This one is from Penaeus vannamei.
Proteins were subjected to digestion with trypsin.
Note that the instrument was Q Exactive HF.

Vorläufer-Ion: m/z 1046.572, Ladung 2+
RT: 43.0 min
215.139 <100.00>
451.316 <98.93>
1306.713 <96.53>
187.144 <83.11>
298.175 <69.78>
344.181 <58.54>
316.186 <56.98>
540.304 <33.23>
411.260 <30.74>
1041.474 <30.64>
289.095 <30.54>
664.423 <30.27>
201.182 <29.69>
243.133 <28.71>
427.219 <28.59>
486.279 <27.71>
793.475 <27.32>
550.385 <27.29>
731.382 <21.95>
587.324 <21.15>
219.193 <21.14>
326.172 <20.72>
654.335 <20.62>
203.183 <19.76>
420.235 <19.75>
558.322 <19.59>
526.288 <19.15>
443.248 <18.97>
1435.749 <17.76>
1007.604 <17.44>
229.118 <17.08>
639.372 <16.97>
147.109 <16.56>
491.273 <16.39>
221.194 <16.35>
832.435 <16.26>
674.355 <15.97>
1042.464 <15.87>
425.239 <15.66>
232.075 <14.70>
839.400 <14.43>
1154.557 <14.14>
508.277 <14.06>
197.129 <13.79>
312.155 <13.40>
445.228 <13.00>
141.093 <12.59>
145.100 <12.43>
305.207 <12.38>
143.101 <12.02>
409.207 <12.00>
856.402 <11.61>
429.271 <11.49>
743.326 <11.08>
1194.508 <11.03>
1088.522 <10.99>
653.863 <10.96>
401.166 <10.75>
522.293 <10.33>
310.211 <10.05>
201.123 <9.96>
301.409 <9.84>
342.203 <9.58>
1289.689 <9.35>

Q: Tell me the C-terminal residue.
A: Lysine, i.e. K.

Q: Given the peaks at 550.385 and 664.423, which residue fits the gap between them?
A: Here the gap is 114.038, a match for asparagine (N) with its residue mass of 114.043.

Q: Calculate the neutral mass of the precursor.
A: Neutral mass: 2091.129 Da; formula: (m/z − 1.00728) × 2.

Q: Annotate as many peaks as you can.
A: 451.316 -> y1 +K[iTRAQ8plex] | 550.385 -> y2 +V | 664.423 -> y3 +N | 793.475 -> y4 +E | 1007.604 -> y6 +TI | 1306.713 -> y9 +PSD | 653.863 -> y9++ | 1435.749 -> y10 +E | 832.435 -> y12++ +EV | 215.139 -> b2 +TI | 316.186 -> b3 +T | 429.271 -> b4 +L | 558.322 -> b5 +E | 1289.689 -> y9-NH3 | 197.129 -> b2-H2O | 298.175 -> b3-H2O | 411.260 -> b4-H2O | 540.304 -> b5-H2O | 639.372 -> b6-H2O | 187.144 -> a2 | 201.123 -> EV-CO internal | 229.118 -> EV internal | 243.133 -> LE internal | 326.172 -> VEP internal | 342.203 -> LEV internal | 344.181 -> TLE internal | 401.166 -> PSDT internal | 443.248 -> TLEV internal

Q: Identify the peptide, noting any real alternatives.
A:
* TITLEVEPSDTIENVK[iTRAQ8plex] (99%)

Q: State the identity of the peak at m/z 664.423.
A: At m/z 664.423: y3, corresponding to the last 3 residues (NVK), charge 1+.

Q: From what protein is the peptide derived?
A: Polyubiquitin-C (C7M84_016145, A0A3R7Q158), residues 12 to 27 (not unique: other genes encoding it, 6).

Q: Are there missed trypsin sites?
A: Count: 0.